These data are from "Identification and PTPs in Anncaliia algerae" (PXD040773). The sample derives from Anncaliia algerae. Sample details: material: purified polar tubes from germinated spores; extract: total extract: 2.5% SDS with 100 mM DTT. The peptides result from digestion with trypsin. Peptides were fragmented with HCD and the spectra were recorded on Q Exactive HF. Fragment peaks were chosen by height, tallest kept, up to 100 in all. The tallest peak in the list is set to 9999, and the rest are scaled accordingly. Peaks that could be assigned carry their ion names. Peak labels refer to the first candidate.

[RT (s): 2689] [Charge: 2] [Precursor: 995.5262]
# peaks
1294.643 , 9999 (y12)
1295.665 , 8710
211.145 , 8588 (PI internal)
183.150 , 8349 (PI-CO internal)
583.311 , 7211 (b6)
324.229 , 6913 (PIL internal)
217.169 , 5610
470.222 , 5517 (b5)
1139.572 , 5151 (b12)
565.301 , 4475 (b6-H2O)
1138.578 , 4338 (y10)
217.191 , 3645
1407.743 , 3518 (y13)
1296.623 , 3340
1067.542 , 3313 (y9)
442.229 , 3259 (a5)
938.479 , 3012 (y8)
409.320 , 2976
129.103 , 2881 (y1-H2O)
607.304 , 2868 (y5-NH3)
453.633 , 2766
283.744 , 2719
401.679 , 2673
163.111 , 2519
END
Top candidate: DGSPILLGVAESLNYNVTK
Reliability: 90%
PTMs: none
Elemental formula: C88H144N22O30
Mass error: -2.0 ppm
Share of listed intensity explained: 69%
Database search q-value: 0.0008
Stretches of unproven order: D1-I5, G8-V9, L13-K19